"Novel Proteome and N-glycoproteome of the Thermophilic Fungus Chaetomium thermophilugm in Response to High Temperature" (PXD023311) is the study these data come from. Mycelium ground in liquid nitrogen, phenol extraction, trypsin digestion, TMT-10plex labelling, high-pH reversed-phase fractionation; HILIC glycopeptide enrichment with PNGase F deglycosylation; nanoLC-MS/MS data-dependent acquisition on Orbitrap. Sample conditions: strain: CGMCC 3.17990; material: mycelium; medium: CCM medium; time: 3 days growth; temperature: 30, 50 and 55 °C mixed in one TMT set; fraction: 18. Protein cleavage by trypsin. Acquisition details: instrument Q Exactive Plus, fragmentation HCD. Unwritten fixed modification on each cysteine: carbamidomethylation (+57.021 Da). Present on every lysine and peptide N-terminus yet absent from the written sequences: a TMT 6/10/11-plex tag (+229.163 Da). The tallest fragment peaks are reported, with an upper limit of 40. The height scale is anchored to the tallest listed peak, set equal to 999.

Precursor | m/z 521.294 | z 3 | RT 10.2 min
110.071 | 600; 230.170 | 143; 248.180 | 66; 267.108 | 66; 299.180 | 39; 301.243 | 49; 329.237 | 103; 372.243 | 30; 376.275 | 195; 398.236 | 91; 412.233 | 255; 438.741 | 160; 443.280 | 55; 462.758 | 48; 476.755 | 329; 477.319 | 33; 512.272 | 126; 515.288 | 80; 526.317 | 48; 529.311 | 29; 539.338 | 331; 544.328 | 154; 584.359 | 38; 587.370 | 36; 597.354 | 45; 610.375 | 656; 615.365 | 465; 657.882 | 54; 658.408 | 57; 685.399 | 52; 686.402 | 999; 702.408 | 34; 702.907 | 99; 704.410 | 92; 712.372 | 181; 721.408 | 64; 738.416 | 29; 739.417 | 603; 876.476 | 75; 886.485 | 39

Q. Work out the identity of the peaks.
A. 376.275 y(1) +K; 539.338 y(2) +Y; 610.375 y(3) +A; 739.417 y(4) +E; 876.476 y(5) +H; 438.741 y(5)^2; 372.243 b(2) +AA; 443.280 b(3) +A; 544.328 b(4) +T; 615.365 b(5) +A; 686.402 b(6) +A; 412.233 b(7)^2 +H; 476.755 b(8)^2 +E; 512.272 b(9)^2 +A; 721.408 y(4)-18; 526.317 b(4)-18; 597.354 b(5)-18; 587.370 a(5); 658.408 a(6); 515.288 precursor-18^3; 267.108 int(HE); 110.071 H immonium; 230.170 cleaved tag

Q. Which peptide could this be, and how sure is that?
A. {"AAATAAHEAYK": "high, 99%"}

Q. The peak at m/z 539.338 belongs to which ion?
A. That's y(2) at m/z 539.338, in other words the last 2 residues (YK), charge 1+.

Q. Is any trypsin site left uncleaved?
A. Count: 0.

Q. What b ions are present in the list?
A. b2, b3, b4, b5, b6, b7, b8 and b9.